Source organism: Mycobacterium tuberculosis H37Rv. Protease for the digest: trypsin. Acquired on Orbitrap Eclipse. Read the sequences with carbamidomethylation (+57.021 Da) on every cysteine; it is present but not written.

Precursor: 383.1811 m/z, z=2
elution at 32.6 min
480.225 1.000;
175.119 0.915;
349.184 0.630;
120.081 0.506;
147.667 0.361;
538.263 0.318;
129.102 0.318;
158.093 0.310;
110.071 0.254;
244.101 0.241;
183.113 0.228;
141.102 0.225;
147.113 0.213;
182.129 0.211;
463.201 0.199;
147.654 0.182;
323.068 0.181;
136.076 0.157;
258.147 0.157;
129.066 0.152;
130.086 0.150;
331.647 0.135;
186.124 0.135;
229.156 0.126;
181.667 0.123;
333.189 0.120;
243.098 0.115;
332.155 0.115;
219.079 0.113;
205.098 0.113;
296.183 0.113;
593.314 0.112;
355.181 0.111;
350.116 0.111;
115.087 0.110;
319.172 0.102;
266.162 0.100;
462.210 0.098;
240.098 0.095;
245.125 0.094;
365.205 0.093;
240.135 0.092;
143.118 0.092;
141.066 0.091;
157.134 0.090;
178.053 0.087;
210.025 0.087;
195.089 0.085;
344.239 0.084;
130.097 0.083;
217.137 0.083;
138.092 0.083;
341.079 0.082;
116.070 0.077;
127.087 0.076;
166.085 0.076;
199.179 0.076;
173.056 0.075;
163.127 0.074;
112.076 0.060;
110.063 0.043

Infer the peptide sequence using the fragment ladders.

The precursor m/z of 383.1811 at charge 2+ translates to a neutral mass of 764.348 Da.

y series read C-terminus first; origin at water plus a proton (19.018):
y1 175.119: +156.101 = R
y3 349.184: +174.065 = a gap consistent with S + S
y4 480.225: +131.041 = M
y5 593.314: +113.089 = L/I
MH+ exceeds the last y ion by 172.04, corresponding to a gap that could be D + G

What the steps support is [172.04]LM[174.065]R; they leave the rest open. I and L are not distinguished.

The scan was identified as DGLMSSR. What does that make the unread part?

- DG: calculated 172.048, observed 172.04
- SS: calculated 174.064, observed 174.065
The peptide's calculated mass is 764.349 Da.

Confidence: 90%
Peak identities:
175.119: y1
349.184: y3
480.225: y4
593.314: y5
173.056: b2
158.093: y1-NH3
245.125: y2-NH3
332.155: y3-NH3
462.210: y4-H2O
463.201: y4-NH3
258.147: a3